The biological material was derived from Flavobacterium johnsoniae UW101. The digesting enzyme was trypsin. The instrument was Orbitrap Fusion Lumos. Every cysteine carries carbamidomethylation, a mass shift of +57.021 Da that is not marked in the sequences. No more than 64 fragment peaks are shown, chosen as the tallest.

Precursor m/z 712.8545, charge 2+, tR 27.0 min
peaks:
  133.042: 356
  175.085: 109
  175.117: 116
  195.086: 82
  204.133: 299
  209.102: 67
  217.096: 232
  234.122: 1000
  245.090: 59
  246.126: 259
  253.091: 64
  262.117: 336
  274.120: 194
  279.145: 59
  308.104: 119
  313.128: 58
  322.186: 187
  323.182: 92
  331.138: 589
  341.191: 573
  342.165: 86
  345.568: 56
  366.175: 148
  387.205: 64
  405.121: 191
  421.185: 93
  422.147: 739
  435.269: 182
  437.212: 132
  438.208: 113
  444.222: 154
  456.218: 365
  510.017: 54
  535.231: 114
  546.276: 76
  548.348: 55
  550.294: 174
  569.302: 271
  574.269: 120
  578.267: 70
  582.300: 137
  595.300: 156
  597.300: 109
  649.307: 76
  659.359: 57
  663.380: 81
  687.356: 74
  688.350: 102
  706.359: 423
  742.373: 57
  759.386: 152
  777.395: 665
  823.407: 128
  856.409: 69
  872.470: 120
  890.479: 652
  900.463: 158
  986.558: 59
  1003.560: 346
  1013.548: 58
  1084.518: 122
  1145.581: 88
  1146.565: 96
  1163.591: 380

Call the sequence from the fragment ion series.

The precursor, m/z 712.8545 with charge state 2+, has neutral mass 1423.694 Da.

y ladder as read from the C-terminus, with water plus a proton (19.018) as the base:
y2 204.133: +185.115 = a gap that may be G + K (this step gives no order)
y3 341.191: +137.058 = H
y4 456.218: +115.027 = D
y5 569.302: +113.084 = L/I
y6 706.359: +137.057 = H
y7 777.395: +71.036 = A
y8 890.479: +113.084 = L/I
y9 1003.560: +113.081 = L/I
y10 1163.591: +160.031 = C(+57.02)
From the last y ion to the intact peptide (MH+): 261.11 = a gap that may be F + N (this step gives no order)

b series, read from the N-terminus, beginning at a proton (1.007):
b2 262.117: +261.110 = a gap that may be F + N (this step gives no order)
b3 422.147: +160.030 = C(+57.02)
b4 535.231: +113.084 = L/I
b? 856.409: +321.178 = a gap of unknown composition
b? 1084.518: +228.109 = a gap that may be D + L/I, or E + V, or M + P (this step gives no order)
From the final b ion to the whole peptide (MH+ minus water): 322.17 = a gap of unknown composition

These singly charged ions give only part of the sequence: {261.110}CLLAHLDH{185.115}. L stands for leucine or isoleucine, which have the same mass.

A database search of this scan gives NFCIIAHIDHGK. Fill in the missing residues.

NF accounts for the 261.110 gap (calc. 261.111).
GK accounts for the 185.115 gap (calc. 185.116).
Its calculated mass is 1423.703 Da, and the precursor gives 1423.694.

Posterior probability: 0.99
Annotation: 234.122 (a2), 422.147 (b3), 777.395 (y7), 890.479 (y8), 341.191 (y3), 706.359 (y6), 1163.591 (y10), 456.218 (y4), 133.042 (immonium C(cam)), 1003.560 (y9), 262.117 (b2), 204.133 (y2), 569.302 (y5), 246.126 (internal-CI-28), 274.120 (internal-CI), 405.121 (b3-17), 322.186 (internal-IAH), 435.269 (internal-IIAH), 759.386 (y7-18), 366.175 (internal-HID), 582.300 (y10(2+)), 437.212 (internal-AHID), 1084.518 (b9), 872.470 (y8-18), 308.104 (internal-FC), 535.231 (b4), 438.208 (y4-18), 688.350 (y6-18), 1146.565 (y10-17), 421.185 (internal-FCI), 323.182 (y3-18), 1145.581 (y10-18), 195.086 (internal-HG), 856.409 (b7), 209.102 (internal-AH), 253.091 (internal-DH), 387.205 (internal-CII), 245.090 (b2-17)